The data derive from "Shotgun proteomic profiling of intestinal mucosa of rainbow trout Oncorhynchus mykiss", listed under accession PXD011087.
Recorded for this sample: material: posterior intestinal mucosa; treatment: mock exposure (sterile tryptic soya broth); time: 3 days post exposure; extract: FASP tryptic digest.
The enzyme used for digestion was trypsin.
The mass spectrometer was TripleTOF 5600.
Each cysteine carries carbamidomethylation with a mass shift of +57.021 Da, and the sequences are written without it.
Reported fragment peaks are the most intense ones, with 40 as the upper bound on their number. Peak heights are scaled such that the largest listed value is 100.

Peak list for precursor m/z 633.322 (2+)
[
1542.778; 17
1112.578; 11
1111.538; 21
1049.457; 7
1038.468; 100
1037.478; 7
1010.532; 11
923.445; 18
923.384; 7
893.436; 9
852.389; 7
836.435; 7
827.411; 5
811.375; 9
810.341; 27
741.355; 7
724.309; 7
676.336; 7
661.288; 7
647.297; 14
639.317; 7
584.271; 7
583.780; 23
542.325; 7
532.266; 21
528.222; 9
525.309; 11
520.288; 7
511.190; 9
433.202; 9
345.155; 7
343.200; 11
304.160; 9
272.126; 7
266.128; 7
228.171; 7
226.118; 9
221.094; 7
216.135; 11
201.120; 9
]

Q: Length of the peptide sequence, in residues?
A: 10 residues in total.

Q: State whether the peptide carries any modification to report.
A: No reportable modification.

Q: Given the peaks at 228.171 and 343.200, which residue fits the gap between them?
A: Observed 115.029, residue mass 115.027, matched to aspartate (D).

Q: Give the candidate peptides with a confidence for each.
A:
1) VKDLYDVEER	99%

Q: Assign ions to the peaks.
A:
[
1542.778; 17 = unassigned
1112.578; 11 = unassigned
1111.538; 21 = unassigned
1049.457; 7 = unassigned
1038.468; 100 = y8
1037.478; 7 = unassigned
1010.532; 11 = unassigned
923.445; 18 = y7
923.384; 7 = unassigned
893.436; 9 = unassigned
852.389; 7 = unassigned
836.435; 7 = unassigned
827.411; 5 = unassigned
811.375; 9 = unassigned
810.341; 27 = unassigned
741.355; 7 = unassigned
724.309; 7 = unassigned
676.336; 7 = unassigned
661.288; 7 = unassigned
647.297; 14 = y5
639.317; 7 = unassigned
584.271; 7 = unassigned
583.780; 23 = y9²⁺
542.325; 7 = unassigned
532.266; 21 = y4
528.222; 9 = unassigned
525.309; 11 = unassigned
520.288; 7 = unassigned
511.190; 9 = unassigned
433.202; 9 = y3
345.155; 7 = unassigned
343.200; 11 = b3
304.160; 9 = y2
272.126; 7 = unassigned
266.128; 7 = unassigned
228.171; 7 = b2
226.118; 9 = unassigned
221.094; 7 = unassigned
216.135; 11 = unassigned
201.120; 9 = unassigned
]

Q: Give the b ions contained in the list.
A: b2 and b3.

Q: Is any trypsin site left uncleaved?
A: Yes, 1; the enzyme did not cut after K2.

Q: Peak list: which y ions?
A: y2, y3, y4, y5, y7, y8 and y9.